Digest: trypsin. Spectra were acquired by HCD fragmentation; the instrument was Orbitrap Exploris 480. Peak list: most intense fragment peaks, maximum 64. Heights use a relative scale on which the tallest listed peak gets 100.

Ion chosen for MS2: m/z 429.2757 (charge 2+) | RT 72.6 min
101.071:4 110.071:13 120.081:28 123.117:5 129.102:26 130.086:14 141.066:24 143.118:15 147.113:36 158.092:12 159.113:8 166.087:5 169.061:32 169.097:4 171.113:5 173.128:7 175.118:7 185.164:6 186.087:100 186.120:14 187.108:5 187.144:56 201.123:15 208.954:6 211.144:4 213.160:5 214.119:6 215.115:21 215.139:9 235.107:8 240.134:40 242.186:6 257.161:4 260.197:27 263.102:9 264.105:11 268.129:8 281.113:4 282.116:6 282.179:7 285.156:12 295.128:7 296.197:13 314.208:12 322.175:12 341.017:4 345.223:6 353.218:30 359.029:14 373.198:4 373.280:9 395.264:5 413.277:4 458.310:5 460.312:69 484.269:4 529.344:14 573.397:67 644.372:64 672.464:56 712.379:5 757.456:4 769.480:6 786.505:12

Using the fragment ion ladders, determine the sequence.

The neutral mass of the precursor (m/z 429.2757, 2+) is 856.537 Da.

y ions: C-terminus first, starting mass water plus a proton (19.018):
y1 147.113: +128.095 = K
y2 260.197: +113.084 = L/I
y3 373.280: +113.083 = L/I
y4 460.312: +87.032 = S
y5 573.397: +113.085 = L/I
y6 672.464: +99.067 = V
y7 786.505: +114.041 = N
The last y ion falls 71.04 short of MH+, which corresponds to A

b series from the N-terminal end, starting value H+ (1.007):
b2 186.087: +185.080 = a gap consistent with A + N, or G + Q
b3 285.156: +99.069 = V

The matched peptide reads ANVLSLLK and has a calculated mass of 856.538 Da. The steps do not tell L from I, so the letters chosen there are not shown by the ladders.

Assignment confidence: 99%
Annotation:
y1-H2O: 129.102
y1-NH3: 130.086
y1: 147.113
a2: 158.092
b2-NH3: 169.061
internal LS-CO: 173.128
internal VL-CO: 185.164
b2: 186.087
internal LS: 201.123
internal VL: 213.160
internal NV: 214.119
y2-H2O: 242.186
a3: 257.161
y2: 260.197
b3-NH3: 268.129
b3: 285.156
internal LSL-H2O: 296.197
internal LSL: 314.208
y3: 373.280
internal VLSL: 413.277
y4: 460.312
y5: 573.397
y6: 672.464
y7-NH3: 769.480
y7: 786.505
Probable co-eluting peptide: TLDALGLR, 2+, precursor 429.75. Ions: y1 175.118, b2 215.139, y3 345.223, y4 458.310, y5 529.344, y6 644.372, y7 757.456